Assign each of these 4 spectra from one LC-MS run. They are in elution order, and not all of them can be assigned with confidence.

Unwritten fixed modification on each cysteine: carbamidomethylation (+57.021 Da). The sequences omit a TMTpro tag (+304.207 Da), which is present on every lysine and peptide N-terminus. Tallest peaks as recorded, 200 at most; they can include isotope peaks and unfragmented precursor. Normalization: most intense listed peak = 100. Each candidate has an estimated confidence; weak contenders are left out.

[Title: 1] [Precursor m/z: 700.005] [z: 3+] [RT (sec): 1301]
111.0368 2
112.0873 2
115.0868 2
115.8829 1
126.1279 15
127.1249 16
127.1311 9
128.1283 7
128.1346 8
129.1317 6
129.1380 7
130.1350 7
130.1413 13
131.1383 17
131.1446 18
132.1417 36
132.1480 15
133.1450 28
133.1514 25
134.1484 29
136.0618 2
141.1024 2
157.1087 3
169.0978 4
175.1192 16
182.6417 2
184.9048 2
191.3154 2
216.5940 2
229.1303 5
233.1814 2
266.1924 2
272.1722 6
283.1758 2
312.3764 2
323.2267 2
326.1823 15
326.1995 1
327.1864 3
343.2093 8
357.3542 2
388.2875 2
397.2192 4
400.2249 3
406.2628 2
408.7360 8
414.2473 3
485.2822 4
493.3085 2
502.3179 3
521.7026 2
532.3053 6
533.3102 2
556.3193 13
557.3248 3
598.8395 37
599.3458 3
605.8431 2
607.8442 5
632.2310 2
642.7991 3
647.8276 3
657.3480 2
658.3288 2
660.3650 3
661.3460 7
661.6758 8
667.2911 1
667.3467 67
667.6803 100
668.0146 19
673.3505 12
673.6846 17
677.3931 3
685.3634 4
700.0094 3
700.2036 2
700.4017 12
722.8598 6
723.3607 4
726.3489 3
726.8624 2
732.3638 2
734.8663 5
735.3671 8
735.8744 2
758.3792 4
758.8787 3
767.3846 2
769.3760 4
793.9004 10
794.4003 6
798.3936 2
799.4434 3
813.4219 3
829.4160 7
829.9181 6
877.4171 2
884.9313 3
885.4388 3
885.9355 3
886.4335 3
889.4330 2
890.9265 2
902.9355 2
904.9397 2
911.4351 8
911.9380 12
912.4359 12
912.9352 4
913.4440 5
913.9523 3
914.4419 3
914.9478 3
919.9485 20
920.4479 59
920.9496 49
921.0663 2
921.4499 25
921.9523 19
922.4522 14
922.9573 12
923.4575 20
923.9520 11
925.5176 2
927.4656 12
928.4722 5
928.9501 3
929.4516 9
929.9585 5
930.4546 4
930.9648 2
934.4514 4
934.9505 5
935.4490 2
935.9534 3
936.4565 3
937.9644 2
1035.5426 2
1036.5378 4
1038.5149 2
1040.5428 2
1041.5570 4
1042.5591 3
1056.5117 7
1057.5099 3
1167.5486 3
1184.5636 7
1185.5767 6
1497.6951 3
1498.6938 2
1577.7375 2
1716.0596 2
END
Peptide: TGS[Phospho]QRQEGGQEAAAPAR
Reliability: 0.98
Explained intensity: 54% | Protein match: DNA-binding protein SMUBP-2 (IGHMBP2, P38935) | Position in protein: 675-691 | Organism: Homo sapiens
Peak identities: R-NH3 immonium (112.0873); reporter ion (126.1279); reporter ion (127.1249); reporter ion (127.1311); reporter ion (128.1283); reporter ion (128.1346); reporter ion (129.1317); reporter ion (129.1380); reporter ion (130.1350); reporter ion (130.1413); reporter ion (131.1383); reporter ion (131.1446); reporter ion (132.1417); reporter ion (132.1480); reporter ion (133.1450); reporter ion (133.1514); reporter ion (134.1484); y_1-H2O (157.1087); y_1 (175.1192); y_2-NH3 (229.1303); y_3-NH3 (326.1823); y_3-NH3 iso1 (327.1864); y_3 (343.2093); y_4-NH3 (397.2192); b_1 (406.2628); b_5-H3PO4^2+ (408.7360); y_4 (414.2473); y_5 (485.2822); b_3-H3PO4 (532.3053); b_3-H3PO4 iso1 (533.3102); y_6 (556.3193); y_6 iso1 (557.3248); b_4-H3PO4 (660.3650); prec-H3PO4^3+ (667.3467); prec-H3PO4^3+ iso1 (667.6803); prec-H3PO4^3+ iso2 (668.0146); y_7 (685.3634); prec^3+ (700.0094); b_11-H3PO4^2+ (722.8598); b_11-H3PO4^2+ iso1 (723.3607); y_14-NH3^2+ (726.3489); y_14^2+ (734.8663); y_14^2+ iso1 (735.3671); y_14^2+ iso2 (735.8744); b_12-H3PO4^2+ (758.3792); b_12-H3PO4^2+ iso1 (758.8787); y_15-H3PO4^2+ (769.3760); b_13-H3PO4^2+ (793.9004); b_13-H3PO4^2+ iso1 (794.4003); y_8 (813.4219); b_14-H3PO4^2+ (829.4160); b_14-H3PO4^2+ iso1 (829.9181); y_10 (927.4656); y_10 iso1 (928.4722); y_11 (1056.5117); y_11 iso1 (1057.5099); y_12-NH3 (1167.5486); y_12 (1184.5636); y_12 iso1 (1185.5767)

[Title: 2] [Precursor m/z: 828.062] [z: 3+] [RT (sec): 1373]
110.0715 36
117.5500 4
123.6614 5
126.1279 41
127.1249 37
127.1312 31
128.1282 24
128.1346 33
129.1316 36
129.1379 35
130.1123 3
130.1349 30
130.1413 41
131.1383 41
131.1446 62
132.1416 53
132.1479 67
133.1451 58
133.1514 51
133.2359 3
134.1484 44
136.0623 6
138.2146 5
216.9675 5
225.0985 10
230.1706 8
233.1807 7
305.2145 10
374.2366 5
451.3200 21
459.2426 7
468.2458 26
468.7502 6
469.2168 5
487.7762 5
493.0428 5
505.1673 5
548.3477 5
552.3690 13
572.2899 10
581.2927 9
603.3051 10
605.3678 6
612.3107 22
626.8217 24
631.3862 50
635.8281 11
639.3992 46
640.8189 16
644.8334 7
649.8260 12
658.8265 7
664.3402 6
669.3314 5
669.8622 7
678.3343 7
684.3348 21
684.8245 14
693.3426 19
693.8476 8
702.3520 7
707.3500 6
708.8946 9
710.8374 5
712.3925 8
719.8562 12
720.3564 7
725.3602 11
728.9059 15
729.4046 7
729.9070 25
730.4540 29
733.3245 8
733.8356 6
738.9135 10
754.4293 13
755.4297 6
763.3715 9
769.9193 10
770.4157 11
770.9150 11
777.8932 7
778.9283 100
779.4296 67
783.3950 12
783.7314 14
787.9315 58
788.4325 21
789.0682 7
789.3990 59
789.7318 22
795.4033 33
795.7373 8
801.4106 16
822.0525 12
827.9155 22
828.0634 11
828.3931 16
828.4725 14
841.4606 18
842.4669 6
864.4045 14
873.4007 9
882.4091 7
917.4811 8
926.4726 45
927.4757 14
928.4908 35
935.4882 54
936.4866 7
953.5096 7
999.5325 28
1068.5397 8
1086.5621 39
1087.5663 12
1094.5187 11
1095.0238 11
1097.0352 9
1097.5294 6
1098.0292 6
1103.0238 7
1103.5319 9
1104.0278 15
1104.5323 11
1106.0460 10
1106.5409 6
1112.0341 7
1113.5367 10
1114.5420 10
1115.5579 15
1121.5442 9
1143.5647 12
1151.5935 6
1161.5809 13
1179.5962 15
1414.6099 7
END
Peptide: RGSSSSS[Phospho]PEHSASSDSTK
Reliability: 0.70
Runners-up: RGSS[Phospho]SSSPEHSASSDSTK (prob. 0.10); RGSSS[Phospho]SSPEHSASSDSTK (prob. 0.05); RGSSSS[Phospho]SPEHSASSDSTK (prob. 0.05)
Too few site-determining ions to place the modification firmly.
Protein match: Ubiquitin carboxyl-terminal hydrolase 36 (USP36, Q9P275) | Position in protein: 608-625 | Organism: Homo sapiens
Peak identities under the best match: H immonium (110.0715); reporter ion (126.1279); reporter ion (127.1249); reporter ion (127.1312); reporter ion (128.1282); reporter ion (128.1346); reporter ion (129.1316); reporter ion (129.1379); reporter ion (130.1349); reporter ion (130.1413); reporter ion (131.1383); reporter ion (131.1446); reporter ion (132.1416); reporter ion (132.1479); reporter ion (133.1451); reporter ion (133.1514); reporter ion (134.1484); whole tag (305.2145); y_1 (451.3200); b_7-H3PO4^2+ (468.2458); b_7-H3PO4^2+ iso1 (468.7502); y_2 (552.3690); b_9-H3PO4^2+ (581.2927); y_9-H2O^2+ (603.3051); b_3 (605.3678); y_9^2+ (612.3107); y_3 (639.3992); b_10-H3PO4^2+ (649.8260); b_11-H3PO4^2+ (693.3426); b_11-H3PO4^2+ iso1 (693.8476); y_11^2+ (725.3602); b_11-H2O^2+ (733.3245); y_4 (754.4293); y_4 iso1 (755.4297); prec-H3PO4^3+ (795.4033); prec-H3PO4^3+ iso1 (795.7373); prec-H2O^3+ (822.0525); prec^3+ (828.0634); prec^3+ iso1 (828.3931); y_5 (841.4606); y_5 iso1 (842.4669); b_15-H3PO4^2+ (873.4007); y_6 (928.4908); b_7-H3PO4 (935.4882); b_7-H3PO4 iso1 (936.4866); y_7 (999.5325); y_8-H2O (1068.5397); y_8 (1086.5621); y_8 iso1 (1087.5663); b_9-H3PO4 (1161.5809)

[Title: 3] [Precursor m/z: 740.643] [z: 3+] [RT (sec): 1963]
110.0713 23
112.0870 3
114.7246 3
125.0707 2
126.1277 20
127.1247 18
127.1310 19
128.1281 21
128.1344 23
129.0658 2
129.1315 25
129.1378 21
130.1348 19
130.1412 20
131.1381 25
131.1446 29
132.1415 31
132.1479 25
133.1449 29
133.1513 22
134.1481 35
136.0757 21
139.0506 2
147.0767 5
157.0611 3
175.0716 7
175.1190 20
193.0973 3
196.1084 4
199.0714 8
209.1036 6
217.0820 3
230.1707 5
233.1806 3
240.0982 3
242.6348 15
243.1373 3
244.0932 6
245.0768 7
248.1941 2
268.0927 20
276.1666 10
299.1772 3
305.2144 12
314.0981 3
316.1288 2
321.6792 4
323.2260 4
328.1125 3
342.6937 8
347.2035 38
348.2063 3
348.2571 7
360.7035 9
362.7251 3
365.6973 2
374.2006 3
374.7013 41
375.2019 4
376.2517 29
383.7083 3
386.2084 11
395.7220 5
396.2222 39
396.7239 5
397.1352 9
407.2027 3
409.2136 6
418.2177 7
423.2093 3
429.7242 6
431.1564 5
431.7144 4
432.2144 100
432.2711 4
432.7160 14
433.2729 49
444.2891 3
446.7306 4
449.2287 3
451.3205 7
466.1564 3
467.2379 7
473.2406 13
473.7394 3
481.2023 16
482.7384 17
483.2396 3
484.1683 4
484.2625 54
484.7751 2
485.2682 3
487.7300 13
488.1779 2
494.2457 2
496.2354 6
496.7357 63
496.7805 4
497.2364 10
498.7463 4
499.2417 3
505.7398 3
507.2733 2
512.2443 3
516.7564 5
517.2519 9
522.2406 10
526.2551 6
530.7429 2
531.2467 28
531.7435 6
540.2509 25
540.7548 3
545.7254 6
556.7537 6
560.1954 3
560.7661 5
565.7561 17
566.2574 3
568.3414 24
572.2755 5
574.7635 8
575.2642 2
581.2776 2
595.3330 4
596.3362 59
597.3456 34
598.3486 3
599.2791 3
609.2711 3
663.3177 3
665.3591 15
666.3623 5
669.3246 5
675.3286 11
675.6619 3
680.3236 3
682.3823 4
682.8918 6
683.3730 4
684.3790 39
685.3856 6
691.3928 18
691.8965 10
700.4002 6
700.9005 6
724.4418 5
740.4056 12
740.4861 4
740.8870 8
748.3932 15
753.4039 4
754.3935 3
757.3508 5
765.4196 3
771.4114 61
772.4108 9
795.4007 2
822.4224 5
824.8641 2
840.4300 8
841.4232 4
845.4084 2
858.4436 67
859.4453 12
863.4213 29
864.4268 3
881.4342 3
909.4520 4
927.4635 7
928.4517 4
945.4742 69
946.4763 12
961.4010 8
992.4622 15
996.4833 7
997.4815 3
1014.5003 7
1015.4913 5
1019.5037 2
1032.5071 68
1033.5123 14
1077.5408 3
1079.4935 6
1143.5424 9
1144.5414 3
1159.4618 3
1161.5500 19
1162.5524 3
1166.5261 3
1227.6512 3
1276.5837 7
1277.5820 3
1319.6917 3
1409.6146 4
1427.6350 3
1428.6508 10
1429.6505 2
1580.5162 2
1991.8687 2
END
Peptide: AGYS[Phospho]T[Phospho]DESSSSSLHATR
Reliability: 0.99
Explained intensity: 58% | Protein match: RNA-binding protein FXR2 (FXR2, P51116) | Position in protein: 407-423 | Organism: Homo sapiens
Peak identities: H immonium (110.0713); R-NH3 immonium (112.0870); reporter ion (126.1277); reporter ion (127.1247); reporter ion (127.1310); reporter ion (128.1281); reporter ion (128.1344); reporter ion (129.1315); reporter ion (129.1378); reporter ion (130.1348); reporter ion (130.1412); reporter ion (131.1381); reporter ion (131.1446); reporter ion (132.1415); reporter ion (132.1479); reporter ion (133.1449); reporter ion (133.1513); reporter ion (134.1481); Y immonium (136.0757); internal-SS-CO (147.0767); internal-SS-H2O (157.0611); internal-SS (175.0716); y_1 (175.1190); internal-ES-H2O (199.0714); internal-HA (209.1036); internal-ES (217.0820); y_4^2+ (242.6348); y_4^2+ iso1 (243.1373); internal-DE (245.0768); y_2 (276.1666); y_5^2+ (299.1772); whole tag (305.2144); y_6^2+ (342.6937); y_3 (347.2035); y_3 iso1 (348.2063); a_1 (348.2571); b_1 (376.2517); y_7^2+ (386.2084); y_8^2+ (429.7242); b_2 (433.2729); y_4-NH3 (467.2379); y_9^2+ (473.2406); y_9^2+ iso1 (473.7394); y_4 (484.2625); y_4 iso1 (485.2682); y_10^2+ (516.7564); a_3 (568.3414); y_11-H2O^2+ (572.2755); y_11^2+ (581.2776); b_3 (596.3362); b_4-H3PO4 (665.3591); b_4-H3PO4 iso1 (666.3623); y_6 (684.3790); y_6 iso1 (685.3856); y_7-H2O (753.4039); y_7 (771.4114); y_7 iso1 (772.4108); y_8-H2O (840.4300); y_8-NH3 (841.4232); y_8 (858.4436); y_8 iso1 (859.4453); y_9-H2O (927.4635); y_9-NH3 (928.4517); y_9 (945.4742); y_9 iso1 (946.4763); b_6-H3PO4 (961.4010); y_10-H2O (1014.5003); y_10 (1032.5071); y_10 iso1 (1033.5123); y_11-H2O (1143.5424); y_11-H2O iso1 (1144.5414); y_11 (1161.5500); y_11 iso1 (1162.5524); y_12 (1276.5837); y_12 iso1 (1277.5820)

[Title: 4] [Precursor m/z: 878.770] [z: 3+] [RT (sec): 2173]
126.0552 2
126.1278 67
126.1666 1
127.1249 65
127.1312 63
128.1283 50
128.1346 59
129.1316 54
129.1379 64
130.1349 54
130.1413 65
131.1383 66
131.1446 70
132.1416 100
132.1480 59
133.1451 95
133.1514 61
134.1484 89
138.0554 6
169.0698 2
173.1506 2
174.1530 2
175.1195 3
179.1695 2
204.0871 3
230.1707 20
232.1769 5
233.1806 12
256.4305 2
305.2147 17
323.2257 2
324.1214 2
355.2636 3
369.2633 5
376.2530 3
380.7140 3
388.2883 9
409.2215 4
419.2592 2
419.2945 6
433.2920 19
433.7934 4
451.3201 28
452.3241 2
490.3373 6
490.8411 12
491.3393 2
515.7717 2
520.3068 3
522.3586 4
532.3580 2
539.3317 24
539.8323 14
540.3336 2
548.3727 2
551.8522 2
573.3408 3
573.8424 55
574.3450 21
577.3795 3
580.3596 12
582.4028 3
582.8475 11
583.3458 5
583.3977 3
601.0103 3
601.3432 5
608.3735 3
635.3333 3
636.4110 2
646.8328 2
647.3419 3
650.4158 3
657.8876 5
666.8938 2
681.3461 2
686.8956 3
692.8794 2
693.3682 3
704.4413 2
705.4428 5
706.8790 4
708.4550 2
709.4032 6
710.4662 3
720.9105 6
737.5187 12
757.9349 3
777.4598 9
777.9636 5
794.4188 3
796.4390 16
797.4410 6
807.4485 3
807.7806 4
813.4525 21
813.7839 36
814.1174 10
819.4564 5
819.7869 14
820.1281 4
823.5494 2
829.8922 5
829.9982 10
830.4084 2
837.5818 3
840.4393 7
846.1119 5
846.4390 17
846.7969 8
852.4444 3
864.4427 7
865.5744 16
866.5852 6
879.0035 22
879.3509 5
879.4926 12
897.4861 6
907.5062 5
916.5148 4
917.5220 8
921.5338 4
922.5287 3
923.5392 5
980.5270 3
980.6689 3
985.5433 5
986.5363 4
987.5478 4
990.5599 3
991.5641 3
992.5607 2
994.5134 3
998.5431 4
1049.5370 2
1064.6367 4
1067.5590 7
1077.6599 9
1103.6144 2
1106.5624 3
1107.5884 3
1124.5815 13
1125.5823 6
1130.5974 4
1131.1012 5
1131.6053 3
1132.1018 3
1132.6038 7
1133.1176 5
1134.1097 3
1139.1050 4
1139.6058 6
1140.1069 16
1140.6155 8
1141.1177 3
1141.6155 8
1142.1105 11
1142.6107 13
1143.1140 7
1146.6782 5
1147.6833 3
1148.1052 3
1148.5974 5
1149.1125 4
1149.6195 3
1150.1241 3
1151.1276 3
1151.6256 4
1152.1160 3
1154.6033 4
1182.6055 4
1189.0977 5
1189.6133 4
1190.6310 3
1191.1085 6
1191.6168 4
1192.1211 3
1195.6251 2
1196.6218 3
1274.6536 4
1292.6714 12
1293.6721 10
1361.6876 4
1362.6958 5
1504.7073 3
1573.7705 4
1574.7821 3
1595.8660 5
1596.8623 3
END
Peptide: KQPDS[Phospho]PAGS[Phospho]TTSEEK
Reliability: 0.80
Runners-up: KQPDS[Phospho]PAGST[Phospho]TSEEK (prob. 0.20)
Too few site-determining ions to place the modification firmly.
Protein match: Teashirt homolog 1 (TSHZ1, Q6ZSZ6) | Position in protein: 485-499 | Organism: Homo sapiens
Peak identities under the best match: reporter ion (126.1278); reporter ion (127.1249); reporter ion (127.1312); reporter ion (128.1283); reporter ion (128.1346); reporter ion (129.1316); reporter ion (129.1379); reporter ion (130.1349); reporter ion (130.1413); reporter ion (131.1383); reporter ion (131.1446); reporter ion (132.1416); reporter ion (132.1480); reporter ion (133.1451); reporter ion (133.1514); reporter ion (134.1484); whole tag (305.2147); b_1^2+ (369.2633); b_2^2+ (433.2920); b_2^2+ iso1 (433.7934); y_1 (451.3201); y_1 iso1 (452.3241); b_4^2+ (539.3317); b_4^2+ iso1 (539.8323); b_4^2+ iso2 (540.3336); b_5-H3PO4^2+ (573.8424); b_5-H3PO4^2+ iso1 (574.3450); y_2 (580.3596); y_10-H3PO4^2+ (646.8328); b_7-H3PO4^2+ (657.8876); b_7^2+ (706.8790); y_3 (709.4032); b_1 (737.5187); y_4 (796.4390); y_4 iso1 (797.4410); a_2 (837.5818); prec-H3PO4^3+ (846.1119); b_2 (865.5744); b_2 iso1 (866.5852); y_5 (897.4861); y_6-H2O (980.5270); y_6 (998.5431); y_7-H3PO4 (1067.5590); b_4 (1077.6599); y_8-H3PO4 (1124.5815); y_8-H3PO4 iso1 (1125.5823); b_5-H3PO4 (1146.6782); b_5-H3PO4 iso1 (1147.6833); y_9-H3PO4 (1195.6251); y_9-H3PO4 iso1 (1196.6218); y_10-H3PO4 (1292.6714); y_10-H3PO4 iso1 (1293.6721)

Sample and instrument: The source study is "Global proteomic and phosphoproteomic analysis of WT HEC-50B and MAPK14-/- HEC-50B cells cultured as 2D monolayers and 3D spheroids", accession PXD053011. Organism of origin: Homo sapiens. Conditions of this sample: strain: HEC-50B; material: cells; time: 12 days culture; extract: phosphopeptides (Fe-NTA enrichment); mixed conditions: wild type and MAPK14 knockout, 2D monolayer and 3D spheroid; fraction: 3. The digest was prepared with trypsin. Acquisition: HCD on Orbitrap Exploris 480.